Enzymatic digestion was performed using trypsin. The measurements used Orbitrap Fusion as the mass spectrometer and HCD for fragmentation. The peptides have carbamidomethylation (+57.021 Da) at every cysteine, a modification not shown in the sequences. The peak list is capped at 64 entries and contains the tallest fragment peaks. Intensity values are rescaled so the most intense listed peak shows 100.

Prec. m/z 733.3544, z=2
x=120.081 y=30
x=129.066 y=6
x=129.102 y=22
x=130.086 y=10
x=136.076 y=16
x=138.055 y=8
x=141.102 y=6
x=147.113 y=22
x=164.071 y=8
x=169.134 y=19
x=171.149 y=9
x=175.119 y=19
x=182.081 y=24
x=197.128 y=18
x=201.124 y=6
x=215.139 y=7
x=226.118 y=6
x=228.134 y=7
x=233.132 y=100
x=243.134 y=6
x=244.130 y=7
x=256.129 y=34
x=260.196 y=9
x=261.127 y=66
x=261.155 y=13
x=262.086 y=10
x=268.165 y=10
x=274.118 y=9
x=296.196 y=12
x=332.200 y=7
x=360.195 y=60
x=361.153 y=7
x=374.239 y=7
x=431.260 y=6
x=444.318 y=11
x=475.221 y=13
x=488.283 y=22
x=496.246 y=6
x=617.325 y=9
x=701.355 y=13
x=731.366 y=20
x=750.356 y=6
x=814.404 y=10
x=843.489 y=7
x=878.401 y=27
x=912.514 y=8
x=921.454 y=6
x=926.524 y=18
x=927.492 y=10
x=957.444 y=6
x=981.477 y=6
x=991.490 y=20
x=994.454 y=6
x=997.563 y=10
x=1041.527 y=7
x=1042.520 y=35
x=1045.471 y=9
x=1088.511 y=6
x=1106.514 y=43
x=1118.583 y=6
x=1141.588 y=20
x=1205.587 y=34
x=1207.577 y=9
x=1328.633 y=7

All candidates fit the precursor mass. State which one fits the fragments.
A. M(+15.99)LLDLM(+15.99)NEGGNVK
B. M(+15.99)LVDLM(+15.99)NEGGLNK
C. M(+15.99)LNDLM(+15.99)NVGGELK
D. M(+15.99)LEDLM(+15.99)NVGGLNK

B, peptide M(+15.99)LVDLM(+15.99)NEGGLNK. Series b and y, matched ions: 3 for A, 15 for B, 4 for C and 7 for D.

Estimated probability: 99%
What each peak is: 233.132 -> a2; 261.127 -> b2; 360.195 -> b3; 1106.514 -> y10; 1042.520 -> y10-CH4SO; 1205.587 -> y11; 878.401 -> y8; 129.102 -> y1-H2O; 488.283 -> y5; 147.113 -> y1; 1141.588 -> y11-CH4SO; 731.366 -> y7; 991.490 -> y9; 197.128 -> b2-CH4SO; 701.355 -> precursor-CH4SO^2; 475.221 -> b4; 261.155 -> y2; 296.196 -> b3-CH4SO; 262.086 -> internal-M(+15.99)N; 130.086 -> y1-NH3; 927.492 -> y9-CH4SO; 814.404 -> y8-CH4SO; 617.325 -> y6; 228.134 -> internal-LN; 244.130 -> y2-NH3; 332.200 -> a3; 374.239 -> y3; 1088.511 -> y10-H2O; 431.260 -> y4; 496.246 -> y9^2